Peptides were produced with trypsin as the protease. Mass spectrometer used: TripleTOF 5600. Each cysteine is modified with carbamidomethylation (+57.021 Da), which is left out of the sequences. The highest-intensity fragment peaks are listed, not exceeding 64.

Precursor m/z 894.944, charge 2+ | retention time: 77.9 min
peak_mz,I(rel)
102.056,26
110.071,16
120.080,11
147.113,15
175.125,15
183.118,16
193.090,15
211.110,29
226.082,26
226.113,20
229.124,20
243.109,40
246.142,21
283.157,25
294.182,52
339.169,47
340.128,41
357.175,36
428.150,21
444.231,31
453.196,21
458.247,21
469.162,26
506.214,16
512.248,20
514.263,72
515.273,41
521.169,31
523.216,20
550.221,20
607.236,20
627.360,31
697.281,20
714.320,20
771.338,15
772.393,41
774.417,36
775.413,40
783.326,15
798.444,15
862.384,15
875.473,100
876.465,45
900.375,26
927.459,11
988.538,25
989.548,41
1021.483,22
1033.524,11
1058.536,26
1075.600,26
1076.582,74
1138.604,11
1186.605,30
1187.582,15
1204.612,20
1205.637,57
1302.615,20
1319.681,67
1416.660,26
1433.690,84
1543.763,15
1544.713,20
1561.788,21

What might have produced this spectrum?
EVQNNESLTFLGYFK
ID confidence: firm

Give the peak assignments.
a1 102.056, immonium F 120.080, y1 147.113, b2-H2O 211.110, y2 294.182, b3-H2O 339.169, b3 357.175, y4 514.263, y5 627.360, b6-NH3 697.281, b6 714.320, y6 774.417, b7-H2O 783.326, y7 875.473, y8 988.538, y9-NH3 1058.536, y9 1075.600, y10-H2O 1186.605, y10-NH3 1187.582, y10 1204.612, y13-NH3 1543.763

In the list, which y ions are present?
y1, y2, y4, y5, y6, y7, y8, y9 and y10.

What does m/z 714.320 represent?
Ion b6 is the peak at m/z 714.320: the first 6 residues (EVQNNE), charge 1+.

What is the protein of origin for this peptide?
Macrophage-capping protein (A0A8C2PS22), residues 131 to 145; the same sequence is also encoded elsewhere (other genes: 51).

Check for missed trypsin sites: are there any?
None.